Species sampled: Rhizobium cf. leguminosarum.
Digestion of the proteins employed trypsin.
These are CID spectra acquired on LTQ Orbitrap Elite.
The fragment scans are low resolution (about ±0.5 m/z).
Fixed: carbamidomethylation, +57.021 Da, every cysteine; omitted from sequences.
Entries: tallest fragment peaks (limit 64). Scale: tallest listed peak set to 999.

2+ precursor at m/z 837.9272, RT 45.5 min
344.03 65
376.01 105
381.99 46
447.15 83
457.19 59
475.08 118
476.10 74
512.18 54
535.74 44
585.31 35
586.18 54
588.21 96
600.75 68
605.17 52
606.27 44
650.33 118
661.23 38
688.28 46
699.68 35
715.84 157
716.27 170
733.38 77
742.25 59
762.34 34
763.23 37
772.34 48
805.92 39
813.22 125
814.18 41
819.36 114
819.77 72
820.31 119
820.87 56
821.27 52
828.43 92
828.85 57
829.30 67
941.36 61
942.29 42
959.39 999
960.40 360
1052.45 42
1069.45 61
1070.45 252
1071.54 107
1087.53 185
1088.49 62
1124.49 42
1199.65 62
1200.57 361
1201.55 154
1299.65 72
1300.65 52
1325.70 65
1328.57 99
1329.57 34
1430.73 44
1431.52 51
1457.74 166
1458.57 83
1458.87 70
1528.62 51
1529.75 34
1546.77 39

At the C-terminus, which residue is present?
K = lysine.

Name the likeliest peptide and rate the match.
#1 MLMVLQPEKEEEAK | 99%

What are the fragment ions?
b3 376.01
a4 447.15
b4-H2O 457.19
b4 475.08
b5 588.21
y5 605.17
y11++ 650.33
a6 688.28
y12++ 715.84
b6 716.27
y6 733.38
y13++ 772.34
b7 813.22
b7 13C 814.18
parent-H2O++ 828.85
y8-H2O 941.36
y8 959.39
y8 13C 960.40
b9-H2O 1052.45
y9-H2O 1069.45
b9 1070.45
b9 13C 1071.54
y9 1087.53
y9 13C 1088.49
b10 1199.65
y10 1200.57
y10 13C 1201.55
y11 1299.65
b11 1328.57
b11 13C 1329.57
y12 1430.73
b12 1457.74
b12 13C 1458.57
b13 1528.62
b13 13C 1529.75

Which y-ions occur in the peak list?
y5, y6, y8, y9, y10, y11, y12 and y13.

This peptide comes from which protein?
Phosphoribosylformylglycinamidine synthase subunit PurL (purL, A0A154IBN6, Rhizobium leguminosarum), residues 318 to 331 (shared; other genes: 1).

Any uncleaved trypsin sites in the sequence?
1 left uncut: after K9.